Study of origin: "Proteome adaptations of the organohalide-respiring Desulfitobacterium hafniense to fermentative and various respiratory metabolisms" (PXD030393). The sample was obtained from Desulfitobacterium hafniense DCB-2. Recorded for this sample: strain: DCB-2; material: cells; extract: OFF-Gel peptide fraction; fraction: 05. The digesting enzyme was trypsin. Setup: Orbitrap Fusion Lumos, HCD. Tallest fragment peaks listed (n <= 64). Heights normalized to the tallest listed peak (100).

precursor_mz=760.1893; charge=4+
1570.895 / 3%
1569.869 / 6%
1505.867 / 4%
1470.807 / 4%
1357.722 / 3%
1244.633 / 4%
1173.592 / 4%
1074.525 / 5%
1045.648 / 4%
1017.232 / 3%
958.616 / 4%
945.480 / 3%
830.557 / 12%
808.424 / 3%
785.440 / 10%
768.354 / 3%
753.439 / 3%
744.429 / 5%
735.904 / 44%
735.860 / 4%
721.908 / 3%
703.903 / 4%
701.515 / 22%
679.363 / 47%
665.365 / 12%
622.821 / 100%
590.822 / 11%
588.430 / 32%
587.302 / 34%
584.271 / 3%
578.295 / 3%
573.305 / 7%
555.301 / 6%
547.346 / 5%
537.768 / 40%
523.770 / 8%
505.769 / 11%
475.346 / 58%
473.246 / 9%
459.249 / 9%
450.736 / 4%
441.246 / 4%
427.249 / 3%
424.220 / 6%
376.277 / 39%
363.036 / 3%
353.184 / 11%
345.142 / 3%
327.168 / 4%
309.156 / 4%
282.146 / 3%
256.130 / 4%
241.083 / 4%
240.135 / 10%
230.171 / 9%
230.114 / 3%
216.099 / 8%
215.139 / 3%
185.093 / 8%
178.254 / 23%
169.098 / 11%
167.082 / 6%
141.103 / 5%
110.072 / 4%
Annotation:
m/z 376.277: y1
m/z 475.346: y2
m/z 588.430: y3
m/z 701.515: y4
m/z 830.557: y5
m/z 958.616: y6
m/z 1045.648: y7
m/z 547.346: b3
m/z 808.424: b5
m/z 945.480: b6
m/z 473.246: b6++
m/z 1074.525: b7
m/z 537.768: b7++
m/z 1173.592: b8
m/z 587.302: b8++
m/z 1244.633: b9
m/z 622.821: b9++
m/z 1357.722: b10
m/z 679.363: b10++
m/z 1470.807: b11
m/z 735.904: b11++
m/z 1569.869: b12
m/z 785.440: b12++
m/z 744.429: b5-CH4SO
m/z 578.295: b8-H2O++
m/z 1505.867: b12-CH4SO
m/z 141.103: internal-PA-CO
m/z 167.082: internal-PS-H2O
m/z 169.098: internal-PA
m/z 185.093: internal-PS
m/z 216.099: internal-SQ
m/z 230.114: internal-AAS
m/z 240.135: internal-PAA
m/z 256.130: internal-SPA
m/z 282.146: internal-PSP
m/z 327.168: internal-SPAA
m/z 345.142: internal-SQE
m/z 353.184: internal-PSPA
m/z 424.220: internal-PSPAA
m/z 584.271: internal-PAASQE
m/z 110.072: imm. H
m/z 230.171: cleaved tag
Best hit: [TMT6plex]-AFVM[Oxidation]NHEVAILVPSPAASQELIVK[TMT6plex] (0.99)
Calculated monoisotopic mass: 3036.7088 Da | Error: +6.4 ppm | Share of listed intensity explained: 82% | Bonds covered: 16 of 23 | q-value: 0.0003 | Protein match: phospholipase D (Dhaf_2987, B8FYT7) | Organism: Desulfitobacterium hafniense | Order taken from the database: A1-V3, M4-N5, P13-A17